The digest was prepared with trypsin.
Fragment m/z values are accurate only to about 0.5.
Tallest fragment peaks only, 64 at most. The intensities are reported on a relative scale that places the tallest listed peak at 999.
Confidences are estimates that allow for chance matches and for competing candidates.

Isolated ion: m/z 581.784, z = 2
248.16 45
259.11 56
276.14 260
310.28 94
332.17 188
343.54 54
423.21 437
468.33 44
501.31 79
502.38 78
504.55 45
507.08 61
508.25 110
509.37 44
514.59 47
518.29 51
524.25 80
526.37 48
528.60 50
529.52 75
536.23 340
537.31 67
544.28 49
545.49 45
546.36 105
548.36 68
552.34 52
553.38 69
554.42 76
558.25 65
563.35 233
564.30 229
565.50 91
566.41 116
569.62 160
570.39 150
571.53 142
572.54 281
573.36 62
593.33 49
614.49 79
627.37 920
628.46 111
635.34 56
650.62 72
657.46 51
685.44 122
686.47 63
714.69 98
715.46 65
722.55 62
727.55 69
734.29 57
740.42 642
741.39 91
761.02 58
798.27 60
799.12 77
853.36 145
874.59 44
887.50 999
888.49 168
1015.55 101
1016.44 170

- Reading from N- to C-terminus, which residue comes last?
  K, lysine.

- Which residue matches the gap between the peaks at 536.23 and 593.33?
  Spacing 57.10 -> glycine (G), residue mass 57.02.

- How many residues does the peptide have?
  Residue count: 9.

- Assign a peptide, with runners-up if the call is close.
  DC[+57.0215]FLGFLYK
Posterior probability: 99%

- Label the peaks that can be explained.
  {"310.28": "y(2)", "570.39": "y(4)", "627.37": "y(5)", "740.42": "y(6)", "887.50": "y(7)", "524.25": "y(8)++", "276.14": "b(2)", "536.23": "b(4)", "593.33": "b(5)", "853.36": "b(7)", "1016.44": "b(8)", "552.34": "y(4)-H2O", "553.38": "y(4)-NH3", "518.29": "b(4)-H2O", "248.16": "a(2)", "508.25": "a(4)", "423.21": "y(3) or b(3)", "537.31": "b(4) isotope", "628.46": "y(5) isotope", "741.39": "y(6) isotope", "888.49": "y(7) isotope"}

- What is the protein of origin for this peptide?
  Prestin (CGI_10005111, K1PT20), residues 83 to 91 (other genes whose proteins hold it: 2).

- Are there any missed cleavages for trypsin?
  Missed cleavages: none.

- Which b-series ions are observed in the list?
  b2, b4, b5, b7 and b8.

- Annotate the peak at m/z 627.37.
  The identity of the m/z 627.37 peak is y(5): the last 5 residues (GFLYK), charge 1+.